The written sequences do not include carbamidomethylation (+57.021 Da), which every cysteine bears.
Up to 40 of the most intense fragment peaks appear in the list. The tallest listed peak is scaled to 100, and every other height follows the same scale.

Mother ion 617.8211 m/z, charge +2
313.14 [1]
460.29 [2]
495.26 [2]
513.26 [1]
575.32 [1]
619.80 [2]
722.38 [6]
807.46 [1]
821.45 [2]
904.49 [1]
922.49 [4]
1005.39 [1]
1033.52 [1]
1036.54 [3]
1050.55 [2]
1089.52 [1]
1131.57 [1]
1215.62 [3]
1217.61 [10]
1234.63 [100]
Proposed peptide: PTNTVFDAK(+86.04)R, probability 0.90
PTMs: hydroxyisobutyrylation on K9
Elemental formula: C54H87N15O18
Calculated mass: 1233.6354 Da
Bond coverage: 6 of 9
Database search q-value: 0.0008
Source protein: Heat shock cognate 71 kDa protein (Hspa8, P63017)
Cleavage: one end was not made by the enzyme
Peak identities: b3 313.14, y3 460.29, b5-H2O 495.26, b5 513.26, y4 575.32, y5 722.38, y6 821.45, y7-H2O 904.49, y7 922.49, y8 1036.54, parent 1234.63

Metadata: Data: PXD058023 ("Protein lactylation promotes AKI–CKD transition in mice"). Organism: Mus musculus. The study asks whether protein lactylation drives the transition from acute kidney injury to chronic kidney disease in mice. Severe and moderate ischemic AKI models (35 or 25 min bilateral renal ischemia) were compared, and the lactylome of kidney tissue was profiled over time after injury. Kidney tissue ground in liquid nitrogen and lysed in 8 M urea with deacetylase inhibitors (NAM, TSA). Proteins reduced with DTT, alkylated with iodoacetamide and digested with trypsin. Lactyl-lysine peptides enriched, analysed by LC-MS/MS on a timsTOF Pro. Recorded for this sample: material: kidney. Digestion of the proteins employed trypsin. Data acquired on timsTOF Pro. Fragment peaks have been charge-reduced to 1+ wherever their charge could be determined.